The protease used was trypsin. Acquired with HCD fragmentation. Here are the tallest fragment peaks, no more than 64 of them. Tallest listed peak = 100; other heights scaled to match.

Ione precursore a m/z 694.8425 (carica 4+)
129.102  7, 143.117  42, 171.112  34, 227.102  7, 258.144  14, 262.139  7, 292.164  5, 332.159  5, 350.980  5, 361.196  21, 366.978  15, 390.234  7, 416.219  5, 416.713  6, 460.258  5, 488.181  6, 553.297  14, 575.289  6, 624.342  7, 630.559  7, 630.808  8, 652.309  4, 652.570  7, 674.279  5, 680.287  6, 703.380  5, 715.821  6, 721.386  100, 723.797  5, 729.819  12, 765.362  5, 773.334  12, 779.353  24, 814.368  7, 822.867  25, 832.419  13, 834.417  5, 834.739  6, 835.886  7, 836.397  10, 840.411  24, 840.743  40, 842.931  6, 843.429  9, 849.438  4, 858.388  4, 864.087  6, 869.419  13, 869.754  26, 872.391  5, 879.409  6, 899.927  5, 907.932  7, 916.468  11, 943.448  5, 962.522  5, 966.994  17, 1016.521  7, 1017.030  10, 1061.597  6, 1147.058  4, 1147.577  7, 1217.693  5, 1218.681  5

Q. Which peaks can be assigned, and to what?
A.
- 262.139: y2
- 390.234: y3
- 553.297: y4
- 624.342: y5
- 721.386: y6
- 361.196: y6²⁺
- 849.438: y7
- 962.522: y8
- 1061.597: y9
- 1217.693: y11
- 842.931: y15²⁺
- 916.468: y16²⁺
- 966.994: y17²⁺
- 1016.521: y18²⁺
- 1147.058: y20²⁺
- 840.411: y22³⁺
- 630.559: y22⁴⁺
- 869.419: y23³⁺
- 171.112: b2
- 258.144: b3
- 858.388: b16²⁺
- 129.102: y1-H2O
- 703.380: y6-H2O
- 832.419: y7-NH3
- 416.219: y7-H2O²⁺
- 416.713: y7-NH3²⁺
- 834.417: y15-NH3²⁺
- 143.117: a2
- 227.102: int. PE
- 292.164: int. YK
- 332.159: int. PAY
- 488.181: int. PENM(+15.99)
- 630.808: y22⁴⁺ M+1
- 840.743: y22³⁺ M+1
- 843.429: y15²⁺ M+1
- 869.754: y23³⁺ M+1
- 1017.030: y18²⁺ M+1

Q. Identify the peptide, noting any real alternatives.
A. AVSPENM(+15.99)VTFSENHGVVIQPAYKDK
Confidence: 99%